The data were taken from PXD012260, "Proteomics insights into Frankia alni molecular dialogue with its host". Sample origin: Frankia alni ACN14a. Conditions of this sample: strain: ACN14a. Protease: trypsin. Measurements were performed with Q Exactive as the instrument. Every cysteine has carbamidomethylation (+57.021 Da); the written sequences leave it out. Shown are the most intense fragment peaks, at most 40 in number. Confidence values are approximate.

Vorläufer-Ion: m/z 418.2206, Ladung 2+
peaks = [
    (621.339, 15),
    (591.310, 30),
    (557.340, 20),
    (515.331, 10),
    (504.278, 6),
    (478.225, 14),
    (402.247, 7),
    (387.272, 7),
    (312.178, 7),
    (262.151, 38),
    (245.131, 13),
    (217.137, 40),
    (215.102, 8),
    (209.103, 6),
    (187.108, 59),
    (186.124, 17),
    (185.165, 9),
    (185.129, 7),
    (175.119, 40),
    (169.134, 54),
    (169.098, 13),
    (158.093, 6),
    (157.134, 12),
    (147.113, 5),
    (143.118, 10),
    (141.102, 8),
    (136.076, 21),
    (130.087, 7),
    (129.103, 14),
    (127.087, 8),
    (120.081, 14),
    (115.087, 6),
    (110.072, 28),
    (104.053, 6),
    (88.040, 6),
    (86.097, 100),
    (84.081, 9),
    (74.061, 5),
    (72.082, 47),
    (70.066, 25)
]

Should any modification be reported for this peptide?
No.

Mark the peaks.
y1 +R at 175.119 | y2 +S at 262.151 | y4 +TD at 478.225 | y5 +L at 591.310 | b2 +LM at 245.131 | y1-NH3 at 158.093 | a2 at 217.137 | Imm-T at 74.061 | Imm-L/I at 86.097 | Imm-D at 88.040 | Imm-M at 104.053

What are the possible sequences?
LMLTDSR [0.95]

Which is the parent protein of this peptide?
Non-ribosomal peptide synthetase (Partial) (FRAAL4170, Q0RI59), residues 530 to 536; it is shared, with other genes numbering 1.

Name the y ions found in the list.
y1, y2, y4 and y5.